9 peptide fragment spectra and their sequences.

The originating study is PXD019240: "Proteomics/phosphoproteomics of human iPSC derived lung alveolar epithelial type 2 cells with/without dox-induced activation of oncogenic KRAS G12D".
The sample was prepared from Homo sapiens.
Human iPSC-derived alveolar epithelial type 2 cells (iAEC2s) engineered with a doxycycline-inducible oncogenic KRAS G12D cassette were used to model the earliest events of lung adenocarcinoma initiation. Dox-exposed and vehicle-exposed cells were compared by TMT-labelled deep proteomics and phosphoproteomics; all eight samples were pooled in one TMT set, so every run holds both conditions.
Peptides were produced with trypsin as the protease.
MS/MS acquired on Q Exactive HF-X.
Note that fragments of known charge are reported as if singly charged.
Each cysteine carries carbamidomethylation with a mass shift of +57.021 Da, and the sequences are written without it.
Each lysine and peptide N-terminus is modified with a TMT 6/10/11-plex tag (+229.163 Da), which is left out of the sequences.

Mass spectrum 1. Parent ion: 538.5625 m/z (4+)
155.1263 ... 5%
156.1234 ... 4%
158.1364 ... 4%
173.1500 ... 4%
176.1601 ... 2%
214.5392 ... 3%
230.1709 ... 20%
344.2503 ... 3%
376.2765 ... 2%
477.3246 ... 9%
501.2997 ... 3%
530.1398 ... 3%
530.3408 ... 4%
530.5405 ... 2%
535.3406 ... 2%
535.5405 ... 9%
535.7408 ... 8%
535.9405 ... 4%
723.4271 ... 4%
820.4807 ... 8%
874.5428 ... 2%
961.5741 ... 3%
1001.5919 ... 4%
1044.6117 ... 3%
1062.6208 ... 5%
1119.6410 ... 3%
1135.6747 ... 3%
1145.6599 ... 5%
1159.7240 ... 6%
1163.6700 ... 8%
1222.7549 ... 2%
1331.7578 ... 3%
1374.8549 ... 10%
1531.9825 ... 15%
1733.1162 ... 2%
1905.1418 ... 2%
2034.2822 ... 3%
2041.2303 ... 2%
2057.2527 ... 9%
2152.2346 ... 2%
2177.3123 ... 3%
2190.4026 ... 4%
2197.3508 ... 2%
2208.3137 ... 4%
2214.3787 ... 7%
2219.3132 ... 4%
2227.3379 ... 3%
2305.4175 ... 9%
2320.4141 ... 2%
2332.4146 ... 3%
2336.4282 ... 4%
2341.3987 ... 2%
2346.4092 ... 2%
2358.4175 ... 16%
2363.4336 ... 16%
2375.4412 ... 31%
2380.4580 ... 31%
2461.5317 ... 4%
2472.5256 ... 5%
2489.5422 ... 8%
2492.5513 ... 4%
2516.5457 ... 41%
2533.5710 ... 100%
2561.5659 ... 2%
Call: KASESTTPAPPTPRPR (confidence 0.90)
Matched intensity: 13%
Order not shown by the fragments: K1-E4, P8-A9, P11-R16
Assignments: 230.1709 whole tag | 1163.6700 b7 | 820.4807 y7 | 1145.6599 b7-H2O | 1062.6208 b6 | 723.4271 y6 | 1331.7578 b9 | 1135.6747 a7 | 1044.6117 b6-H2O | 961.5741 b5 | 874.5428 b4

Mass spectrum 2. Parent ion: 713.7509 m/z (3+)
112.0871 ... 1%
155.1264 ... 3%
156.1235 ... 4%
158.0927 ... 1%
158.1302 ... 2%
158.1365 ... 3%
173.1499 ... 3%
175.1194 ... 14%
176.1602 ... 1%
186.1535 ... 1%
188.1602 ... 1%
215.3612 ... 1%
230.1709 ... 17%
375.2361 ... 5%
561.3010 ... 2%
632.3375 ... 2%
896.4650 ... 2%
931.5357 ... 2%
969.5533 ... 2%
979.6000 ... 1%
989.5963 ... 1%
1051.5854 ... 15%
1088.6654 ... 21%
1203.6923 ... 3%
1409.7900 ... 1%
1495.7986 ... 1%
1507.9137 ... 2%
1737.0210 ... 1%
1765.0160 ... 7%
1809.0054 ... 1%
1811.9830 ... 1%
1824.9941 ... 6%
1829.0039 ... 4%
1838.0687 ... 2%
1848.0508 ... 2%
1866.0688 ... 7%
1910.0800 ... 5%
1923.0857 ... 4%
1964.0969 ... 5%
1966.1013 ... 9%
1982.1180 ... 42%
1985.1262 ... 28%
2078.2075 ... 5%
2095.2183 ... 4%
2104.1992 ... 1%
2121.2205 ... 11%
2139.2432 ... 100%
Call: GKYEDVKAGETVR (confidence 0.99)
Matched intensity: 57%
Order not shown by the fragments: G1-K2, Y3-E4, G9-E10
Assignments: 2139.2432 precursor | 1088.6654 y8 | 230.1709 whole tag | 1051.5854 b5 | 175.1194 y1 | 1866.0688 b11 | 1765.0160 b10 | 375.2361 y3 | 1203.6923 y9 | 1848.0508 b11-H2O | 1838.0687 a11 | 1507.9137 b7 | 632.3375 y6 | 561.3010 y5 | 1737.0210 a10 | 989.5963 y7 | 112.0871 imm. R-NH3 | 158.0927 y1-NH3 | 1495.7986 y11

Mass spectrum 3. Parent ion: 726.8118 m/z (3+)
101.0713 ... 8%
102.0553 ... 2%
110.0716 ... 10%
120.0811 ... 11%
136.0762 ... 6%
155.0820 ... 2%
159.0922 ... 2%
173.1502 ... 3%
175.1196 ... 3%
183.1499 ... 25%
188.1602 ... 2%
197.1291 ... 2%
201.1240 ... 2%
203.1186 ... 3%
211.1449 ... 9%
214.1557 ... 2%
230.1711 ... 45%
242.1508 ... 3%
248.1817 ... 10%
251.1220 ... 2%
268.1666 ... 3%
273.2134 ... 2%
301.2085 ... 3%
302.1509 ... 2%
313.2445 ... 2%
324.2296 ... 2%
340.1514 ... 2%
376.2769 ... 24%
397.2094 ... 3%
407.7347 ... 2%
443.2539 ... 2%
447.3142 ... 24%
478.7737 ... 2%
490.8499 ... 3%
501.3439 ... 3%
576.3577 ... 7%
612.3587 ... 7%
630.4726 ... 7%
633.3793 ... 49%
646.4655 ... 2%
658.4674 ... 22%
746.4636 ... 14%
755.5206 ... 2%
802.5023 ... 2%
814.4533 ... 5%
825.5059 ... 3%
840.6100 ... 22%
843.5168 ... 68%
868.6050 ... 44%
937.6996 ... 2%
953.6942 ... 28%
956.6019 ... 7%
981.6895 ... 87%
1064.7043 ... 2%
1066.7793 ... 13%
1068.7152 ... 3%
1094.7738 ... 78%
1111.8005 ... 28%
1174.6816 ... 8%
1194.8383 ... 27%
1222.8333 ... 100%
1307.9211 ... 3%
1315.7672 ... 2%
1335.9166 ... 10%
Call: AKPLLLQLPIGEAK (confidence 0.99)
Matched intensity: 85%
Order not shown by the fragments: none
Assignments: 1222.8333 b7 | 981.6895 b5 | 1094.7738 b6 | 843.5168 y6 | 633.3793 y4 | 230.1711 whole tag | 868.6050 b4 | 953.6942 a5 | 1194.8383 a7 | 183.1499 internal PL-CO | 376.2769 y1 | 447.3142 y2 | 658.4674 b2 | 840.6100 a4 | 746.4636 y5 | 1066.7793 a6 | 1335.9166 b8 | 211.1449 internal PL | 101.0713 imm. Q | 630.4726 a2 | 576.3577 y3 | 956.6019 y7 | 825.5059 y6-H2O | 268.1666 internal PIG | 301.2085 b1 | 242.1508 internal LQ | 1307.9211 a8 | 397.2094 internal PIGE | 324.2296 internal PLL | 102.0553 imm. E | 755.5206 b3 | 273.2134 a1 | 214.1557 internal LQ-CO

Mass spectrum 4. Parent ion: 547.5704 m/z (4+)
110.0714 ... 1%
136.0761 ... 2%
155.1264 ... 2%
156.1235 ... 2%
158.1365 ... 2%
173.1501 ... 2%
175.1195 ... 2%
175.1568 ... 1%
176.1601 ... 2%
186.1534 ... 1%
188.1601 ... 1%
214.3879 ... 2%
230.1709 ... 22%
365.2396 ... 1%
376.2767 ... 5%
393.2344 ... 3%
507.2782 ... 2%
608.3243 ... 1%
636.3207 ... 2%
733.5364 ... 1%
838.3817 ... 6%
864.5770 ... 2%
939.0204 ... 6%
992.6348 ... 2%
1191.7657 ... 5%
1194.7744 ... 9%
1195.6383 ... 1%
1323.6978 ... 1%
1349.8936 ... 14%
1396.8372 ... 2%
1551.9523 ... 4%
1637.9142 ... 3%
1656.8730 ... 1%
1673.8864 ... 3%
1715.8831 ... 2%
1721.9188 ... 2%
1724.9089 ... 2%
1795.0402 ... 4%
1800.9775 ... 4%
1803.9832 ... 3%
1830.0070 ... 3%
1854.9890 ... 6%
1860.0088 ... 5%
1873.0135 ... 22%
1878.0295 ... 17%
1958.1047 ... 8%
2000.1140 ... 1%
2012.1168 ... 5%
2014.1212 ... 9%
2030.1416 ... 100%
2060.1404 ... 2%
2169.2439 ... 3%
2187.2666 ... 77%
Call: YNESDKQMKK (confidence 0.90)
Matched intensity: 38%
Order not shown by the fragments: S4-D5
Assignments: 2187.2666 precursor | 230.1709 whole tag | 1349.8936 y5 | 838.3817 b5 | 376.2767 y1 | 1795.0402 y9 | 1551.9523 y7 | 393.2344 b1 | 636.3207 b3 | 136.0761 imm. Y | 992.6348 y4 | 864.5770 y3 | 507.2782 b2 | 365.2396 a1 | 1323.6978 b7 | 733.5364 y2 | 608.3243 a3 | 1195.6383 b6

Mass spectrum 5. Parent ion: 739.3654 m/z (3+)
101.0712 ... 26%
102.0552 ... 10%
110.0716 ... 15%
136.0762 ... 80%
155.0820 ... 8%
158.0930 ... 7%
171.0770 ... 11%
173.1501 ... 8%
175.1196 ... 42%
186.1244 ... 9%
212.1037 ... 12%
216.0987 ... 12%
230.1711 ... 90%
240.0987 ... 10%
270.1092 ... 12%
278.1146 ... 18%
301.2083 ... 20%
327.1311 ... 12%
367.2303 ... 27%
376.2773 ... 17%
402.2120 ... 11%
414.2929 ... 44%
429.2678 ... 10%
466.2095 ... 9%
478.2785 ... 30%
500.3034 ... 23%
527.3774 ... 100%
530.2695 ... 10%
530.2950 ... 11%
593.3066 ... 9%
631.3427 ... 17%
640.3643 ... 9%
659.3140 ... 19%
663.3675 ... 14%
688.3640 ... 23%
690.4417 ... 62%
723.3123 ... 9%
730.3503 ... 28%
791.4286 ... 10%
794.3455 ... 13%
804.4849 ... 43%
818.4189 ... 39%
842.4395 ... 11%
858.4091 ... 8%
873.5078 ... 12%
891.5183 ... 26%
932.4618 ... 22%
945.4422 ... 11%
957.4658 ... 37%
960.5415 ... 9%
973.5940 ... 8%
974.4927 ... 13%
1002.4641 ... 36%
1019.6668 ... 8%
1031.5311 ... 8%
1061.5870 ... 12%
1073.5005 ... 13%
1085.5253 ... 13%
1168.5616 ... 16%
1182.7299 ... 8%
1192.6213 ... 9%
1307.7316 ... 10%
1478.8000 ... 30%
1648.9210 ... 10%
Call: ALIYNSSTAGSQAEQSGM[+15.9949]R (confidence 0.99)
Matched intensity: 58%
Order not shown by the fragments: S7-Q12, E14-Q15, S16-M18
Assignments: 527.3774 b3 | 230.1711 whole tag | 136.0762 imm. Y | 690.4417 b4 | 414.2929 b2 | 804.4849 b5 | 175.1196 y1 | 1002.4641 y10-CH4SO | 730.3503 y7-CH4SO | 891.5183 b6 | 101.0712 imm. Q | 301.2083 b1 | 659.3140 y6-CH4SO | 1073.5005 y11-CH4SO | 794.3455 y7 | 1061.5870 b8-H2O | 873.5078 b6-H2O | 216.0987 internal AGS | 945.4422 y9-CH4SO | 402.2120 y4-CH4SO | 102.0552 imm. E | 530.2695 y5-CH4SO | 960.5415 b7-H2O | 466.2095 y4 | 723.3123 y6 | 858.4091 y8-CH4SO | 158.0930 y1-NH3

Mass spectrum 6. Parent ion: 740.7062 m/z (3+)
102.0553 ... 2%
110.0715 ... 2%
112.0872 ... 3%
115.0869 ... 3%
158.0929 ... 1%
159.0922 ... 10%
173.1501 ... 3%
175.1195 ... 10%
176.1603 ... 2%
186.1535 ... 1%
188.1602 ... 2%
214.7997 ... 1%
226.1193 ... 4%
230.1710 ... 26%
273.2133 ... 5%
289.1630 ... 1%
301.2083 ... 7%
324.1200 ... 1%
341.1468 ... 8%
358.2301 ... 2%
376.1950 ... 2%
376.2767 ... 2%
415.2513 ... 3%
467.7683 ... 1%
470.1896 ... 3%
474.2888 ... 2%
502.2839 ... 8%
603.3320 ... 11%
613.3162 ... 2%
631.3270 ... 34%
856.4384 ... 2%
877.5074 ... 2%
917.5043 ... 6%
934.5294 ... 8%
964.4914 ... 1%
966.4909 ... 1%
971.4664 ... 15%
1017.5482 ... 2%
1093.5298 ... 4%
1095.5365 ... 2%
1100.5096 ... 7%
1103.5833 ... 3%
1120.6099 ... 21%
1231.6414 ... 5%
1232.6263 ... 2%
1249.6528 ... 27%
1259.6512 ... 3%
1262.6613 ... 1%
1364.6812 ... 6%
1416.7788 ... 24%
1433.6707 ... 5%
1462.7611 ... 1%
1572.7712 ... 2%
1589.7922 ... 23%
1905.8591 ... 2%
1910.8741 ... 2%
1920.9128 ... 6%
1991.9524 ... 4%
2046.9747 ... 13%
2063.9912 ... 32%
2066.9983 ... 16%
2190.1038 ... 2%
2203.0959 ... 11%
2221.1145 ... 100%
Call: AGGSEPQDEWGGSKSNR (confidence 0.99)
Matched intensity: 53%
Order not shown by the fragments: P6-Q7, G12-K14
Assignments: 631.3270 b5 | 1249.6528 y9 | 230.1710 whole tag | 1589.7922 y12 | 1120.6099 y8 | 971.4664 b8 | 603.3320 a5 | 175.1195 y1 | 159.0922 imm. W | 934.5294 y7 | 341.1468 internal PQD | 502.2839 b4 | 301.2083 b1 | 1100.5096 b9 | 917.5043 y7-NH3 | 1364.6812 y10 | 273.2133 a1 | 1231.6414 y9-H2O | 226.1193 internal PQ | 1103.5833 y8-NH3 | 112.0872 imm. R-NH3 | 415.2513 b3 | 470.1896 internal EPQD | 856.4384 b7 | 376.1950 y3 | 1572.7712 y12-NH3 | 358.2301 b2 | 877.5074 y6 | 474.2888 a4 | 613.3162 b5-H2O | 102.0553 imm. E | 1232.6263 y9-NH3 | 966.4909 b15++ | 158.0929 y1-NH3 | 467.7683 y7++ | 289.1630 y2

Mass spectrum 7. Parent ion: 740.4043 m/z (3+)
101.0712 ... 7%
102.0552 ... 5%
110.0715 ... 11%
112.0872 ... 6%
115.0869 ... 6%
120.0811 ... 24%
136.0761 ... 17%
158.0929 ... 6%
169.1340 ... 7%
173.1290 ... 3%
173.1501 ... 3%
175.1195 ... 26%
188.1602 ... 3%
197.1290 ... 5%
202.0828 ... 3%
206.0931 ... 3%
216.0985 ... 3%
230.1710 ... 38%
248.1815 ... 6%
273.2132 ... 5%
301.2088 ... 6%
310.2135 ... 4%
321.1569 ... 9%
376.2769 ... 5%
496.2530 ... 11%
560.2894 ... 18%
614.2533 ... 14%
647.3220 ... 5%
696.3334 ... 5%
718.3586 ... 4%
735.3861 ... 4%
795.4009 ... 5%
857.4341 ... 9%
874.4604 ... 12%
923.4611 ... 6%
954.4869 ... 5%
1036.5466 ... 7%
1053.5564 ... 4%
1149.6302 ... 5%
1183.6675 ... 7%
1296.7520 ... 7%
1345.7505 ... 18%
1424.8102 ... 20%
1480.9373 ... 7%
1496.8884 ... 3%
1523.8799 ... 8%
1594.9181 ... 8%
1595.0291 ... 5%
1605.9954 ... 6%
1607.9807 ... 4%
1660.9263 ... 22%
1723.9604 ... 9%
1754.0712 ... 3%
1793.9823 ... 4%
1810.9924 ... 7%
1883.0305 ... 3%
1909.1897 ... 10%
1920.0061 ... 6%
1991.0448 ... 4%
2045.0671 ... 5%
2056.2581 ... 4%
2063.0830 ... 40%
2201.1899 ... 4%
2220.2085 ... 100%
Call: ASGDSARPVLLQVAESAYR (confidence 0.99)
Matched intensity: 50%
Order not shown by the fragments: S2-D4, P8-V9, A17-Y18
Assignments: 230.1710 whole tag | 175.1195 y1 | 1424.8102 b12 | 560.2894 b4 | 1345.7505 y12 | 136.0761 imm. Y | 874.4604 b7 | 496.2530 y4 | 1723.9604 b15 | 857.4341 b7-NH3 | 321.1569 y2-NH3 | 1523.8799 b13 | 1594.9181 b14 | 1296.7520 b11 | 169.1340 internal PV-CO | 1810.9924 b16 | 101.0712 imm. Q | 1183.6675 b10 | 1036.5466 y9 | 158.0929 y1-NH3 | 112.0872 imm. R-NH3 | 301.2088 b1 | 923.4611 y8 | 1149.6302 y10 | 647.3220 b5 | 696.3334 y6 | 273.2132 a1 | 954.4869 b8-NH3 | 795.4009 y7 | 102.0552 imm. E | 197.1290 internal PV | 1053.5564 b9-NH3 | 310.2135 internal PVL | 718.3586 b6

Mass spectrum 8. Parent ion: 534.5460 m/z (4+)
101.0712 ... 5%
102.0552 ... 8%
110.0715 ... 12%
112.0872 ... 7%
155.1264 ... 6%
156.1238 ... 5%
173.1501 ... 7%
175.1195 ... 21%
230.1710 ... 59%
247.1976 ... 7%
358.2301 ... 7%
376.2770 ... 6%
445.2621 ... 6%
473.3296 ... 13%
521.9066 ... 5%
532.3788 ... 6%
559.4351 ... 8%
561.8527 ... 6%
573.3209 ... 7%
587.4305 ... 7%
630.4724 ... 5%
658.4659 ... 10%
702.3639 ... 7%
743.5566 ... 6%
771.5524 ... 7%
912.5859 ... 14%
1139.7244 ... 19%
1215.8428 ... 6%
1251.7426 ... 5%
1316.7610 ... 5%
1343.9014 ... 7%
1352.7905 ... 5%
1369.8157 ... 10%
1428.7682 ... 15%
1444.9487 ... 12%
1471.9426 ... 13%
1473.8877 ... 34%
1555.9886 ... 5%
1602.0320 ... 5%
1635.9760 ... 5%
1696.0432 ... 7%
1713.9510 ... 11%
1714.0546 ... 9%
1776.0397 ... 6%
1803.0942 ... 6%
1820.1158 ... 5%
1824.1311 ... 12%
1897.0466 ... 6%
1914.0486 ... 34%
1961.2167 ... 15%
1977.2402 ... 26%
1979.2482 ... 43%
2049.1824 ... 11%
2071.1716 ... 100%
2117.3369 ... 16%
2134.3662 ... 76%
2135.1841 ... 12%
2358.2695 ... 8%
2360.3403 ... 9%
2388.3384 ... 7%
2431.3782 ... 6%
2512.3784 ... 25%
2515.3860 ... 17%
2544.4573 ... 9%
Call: QSQETEARPSIM[+15.9949]KR (confidence 0.90)
Matched intensity: 23%
Order not shown by the fragments: T5-M12
Assignments: 230.1710 whole tag | 175.1195 y1 | 1139.7244 y8-CH4SO | 912.5859 y6-CH4SO | 2135.1841 precursor | 1713.9510 y13-CH4SO | 1369.8157 y10-CH4SO | 102.0552 imm. E | 358.2301 b1 | 112.0872 imm. R-NH3 | 573.3209 b3 | 702.3639 b4 | 532.3788 y2 | 445.2621 b2 | 101.0712 imm. Q

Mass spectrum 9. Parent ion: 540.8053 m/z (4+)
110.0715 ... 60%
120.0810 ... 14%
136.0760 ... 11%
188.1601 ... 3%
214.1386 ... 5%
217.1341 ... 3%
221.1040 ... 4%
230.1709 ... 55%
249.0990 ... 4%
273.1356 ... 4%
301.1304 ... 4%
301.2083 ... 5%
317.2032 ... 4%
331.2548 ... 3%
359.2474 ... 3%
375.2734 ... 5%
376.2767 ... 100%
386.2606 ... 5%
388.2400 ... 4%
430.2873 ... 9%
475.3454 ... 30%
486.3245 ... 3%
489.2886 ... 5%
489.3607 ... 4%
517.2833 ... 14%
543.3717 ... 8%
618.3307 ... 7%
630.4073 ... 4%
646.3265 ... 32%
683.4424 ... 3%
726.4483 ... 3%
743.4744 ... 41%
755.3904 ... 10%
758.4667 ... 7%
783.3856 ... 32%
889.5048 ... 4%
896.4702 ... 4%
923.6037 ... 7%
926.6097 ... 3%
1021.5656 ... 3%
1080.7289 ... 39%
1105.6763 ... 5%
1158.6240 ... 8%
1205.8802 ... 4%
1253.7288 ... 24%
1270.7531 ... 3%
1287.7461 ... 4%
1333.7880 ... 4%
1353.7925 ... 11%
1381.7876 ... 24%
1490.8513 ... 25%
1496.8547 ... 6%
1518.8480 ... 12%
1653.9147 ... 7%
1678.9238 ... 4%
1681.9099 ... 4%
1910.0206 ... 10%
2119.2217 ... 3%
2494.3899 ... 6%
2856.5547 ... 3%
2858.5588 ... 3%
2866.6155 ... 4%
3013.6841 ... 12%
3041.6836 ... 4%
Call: SLLSQMLHYDPNKR (confidence 0.99)
Matched intensity: 28%
Order not shown by the fragments: Y9-D10, P11-R14
Assignments: 110.0715 imm. H | 230.1709 whole tag | 743.4744 y4 | 136.0760 imm. Y | 430.2873 b2 | 1158.6240 y7 | 543.3717 b3 | 758.4667 b5 | 889.5048 b6 | 630.4073 b4 | 317.2032 b1 | 1021.5656 y6 | 726.4483 y4-NH3